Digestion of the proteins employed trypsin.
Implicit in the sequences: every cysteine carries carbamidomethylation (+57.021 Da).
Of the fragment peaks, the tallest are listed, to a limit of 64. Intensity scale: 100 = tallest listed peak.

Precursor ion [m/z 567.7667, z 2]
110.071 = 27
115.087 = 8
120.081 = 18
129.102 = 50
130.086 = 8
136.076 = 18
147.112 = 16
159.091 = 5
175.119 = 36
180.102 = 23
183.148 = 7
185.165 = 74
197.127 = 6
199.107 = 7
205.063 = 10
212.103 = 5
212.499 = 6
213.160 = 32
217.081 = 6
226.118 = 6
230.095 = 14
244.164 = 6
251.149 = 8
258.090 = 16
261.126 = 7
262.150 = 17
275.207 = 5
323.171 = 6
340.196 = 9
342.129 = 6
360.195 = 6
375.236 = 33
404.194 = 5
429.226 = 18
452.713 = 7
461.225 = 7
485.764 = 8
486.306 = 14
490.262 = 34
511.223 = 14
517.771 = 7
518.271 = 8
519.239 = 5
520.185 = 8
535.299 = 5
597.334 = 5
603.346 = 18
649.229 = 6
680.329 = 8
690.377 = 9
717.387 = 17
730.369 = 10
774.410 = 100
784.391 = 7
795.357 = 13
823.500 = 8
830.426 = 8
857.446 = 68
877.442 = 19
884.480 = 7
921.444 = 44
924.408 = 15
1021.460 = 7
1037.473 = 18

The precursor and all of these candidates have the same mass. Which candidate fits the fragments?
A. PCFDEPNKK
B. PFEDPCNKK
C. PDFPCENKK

Choice A, PCFDEPNKK. Matches among the b and y ions: 10 for A, 4 for B and 4 for C.

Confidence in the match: secure
Fragment annotation:
ion	m/z
Imm-F	120.081
y1-18	129.102
y1-17	130.086
y1	147.112
a2	230.095
b2	258.090
y2	275.207
y4	486.306
y8(2+)	519.239
b4	520.185
y5-18	597.334
b5	649.229
y6	730.369
y7	877.442
y8	1037.473